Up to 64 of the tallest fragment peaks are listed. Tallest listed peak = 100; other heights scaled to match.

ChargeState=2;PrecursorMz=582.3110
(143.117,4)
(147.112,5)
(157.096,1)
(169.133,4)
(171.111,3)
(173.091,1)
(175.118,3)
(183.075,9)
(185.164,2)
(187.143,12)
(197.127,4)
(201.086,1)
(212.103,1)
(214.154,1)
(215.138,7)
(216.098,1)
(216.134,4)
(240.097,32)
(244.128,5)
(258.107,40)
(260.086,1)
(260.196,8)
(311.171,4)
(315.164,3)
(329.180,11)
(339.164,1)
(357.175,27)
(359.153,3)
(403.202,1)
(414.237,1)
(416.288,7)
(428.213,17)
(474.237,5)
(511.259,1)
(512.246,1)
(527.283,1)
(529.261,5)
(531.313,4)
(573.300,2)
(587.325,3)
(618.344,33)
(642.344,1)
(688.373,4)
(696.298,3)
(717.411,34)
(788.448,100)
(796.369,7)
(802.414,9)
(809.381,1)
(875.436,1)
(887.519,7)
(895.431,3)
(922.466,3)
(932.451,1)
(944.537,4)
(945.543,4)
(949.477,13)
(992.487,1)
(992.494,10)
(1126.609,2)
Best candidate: TLFNTLANNR
Reliability: fairly high, 90%
Runners-up: nothing close
Theoretical neutral mass: 1162.6095 Da | Precursor mass error: -1.7 ppm | Matched intensity: 13% | Bonds covered: 7 of 9 | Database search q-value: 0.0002 | Protein's organism: Homo sapiens | Measured neutral mass: 1162.607 Da | Order not fixed by the main ion series: T1-L2
What each peak is: 175.118 y1, 187.143 a2, 197.127 b2-H2O, 215.138 b2, 403.202 y3, 474.237 y4, 573.300 precursor-H2O^2+, 587.325 y5, 688.373 y6, 802.414 y7, 932.451 y8-NH3, 949.477 y8

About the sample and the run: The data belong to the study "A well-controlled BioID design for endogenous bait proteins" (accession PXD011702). Species of origin: Homo sapiens. Conditions of this sample: strain: HCT116; material: cells; treatment: doxorubicin and biotin; dose: doxorubicin 1 µM; biotin 50 µM; time: 24 h; medium: McCoy's 5A with dialyzed FBS; extract: streptavidin enrichment of biotinylated proteins. Proteolysis: trypsin. Spectra were acquired on Q Exactive. Multiply charged fragments may be listed at their singly charged m/z, since the data were charge-deconvoluted.